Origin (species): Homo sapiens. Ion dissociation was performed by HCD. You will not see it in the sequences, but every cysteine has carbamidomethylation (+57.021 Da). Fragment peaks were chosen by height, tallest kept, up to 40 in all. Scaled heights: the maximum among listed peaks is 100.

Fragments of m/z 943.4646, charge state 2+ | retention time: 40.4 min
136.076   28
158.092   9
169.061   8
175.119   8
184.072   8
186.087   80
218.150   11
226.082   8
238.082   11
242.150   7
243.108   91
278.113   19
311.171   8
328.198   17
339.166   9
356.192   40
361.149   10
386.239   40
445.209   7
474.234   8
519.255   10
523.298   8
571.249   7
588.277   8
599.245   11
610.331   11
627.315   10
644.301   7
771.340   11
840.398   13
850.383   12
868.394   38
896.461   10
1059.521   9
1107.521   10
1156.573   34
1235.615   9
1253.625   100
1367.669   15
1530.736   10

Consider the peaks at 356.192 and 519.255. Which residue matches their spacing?
Measured gap 163.063 versus residue mass 163.063: a match to tyrosine (Y).

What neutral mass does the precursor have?
That works out to 1884.915 Da: (m/z − 1.00728) × 2.

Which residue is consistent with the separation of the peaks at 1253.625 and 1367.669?
Subtraction gives 114.044, which matches the residue mass of asparagine (N) (114.043).

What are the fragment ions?
y2 (218.150), y4 (386.239), y5 (523.298), y6 (610.331), y9 (896.461), y10 (1059.521), y11 (1156.573), y12 (1253.625), y12(2+) (627.315), y13 (1367.669), y14 (1530.736), b2 (186.087), b3 (243.108), b4 (356.192), b5 (519.255), y12-H2O (1235.615), b2-NH3 (169.061), b3-NH3 (226.082), b4-NH3 (339.166), a2 (158.092), a4 (328.198), AGL internal (242.150), YN internal (278.113), PPYS internal (445.209), PPYSAQ internal (644.301), imm(Y) (136.076)

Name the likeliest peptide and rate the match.
NAGLYNPPYSAQSHPAAK, almost certain

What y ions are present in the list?
y2, y4, y5, y6, y9, y10, y11, y12, y13 and y14.

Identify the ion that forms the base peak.
That's y12 at m/z 1253.625, in other words the last 12 residues (PPYSAQSHPAAK), charge 1+.

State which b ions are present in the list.
b2, b3, b4 and b5.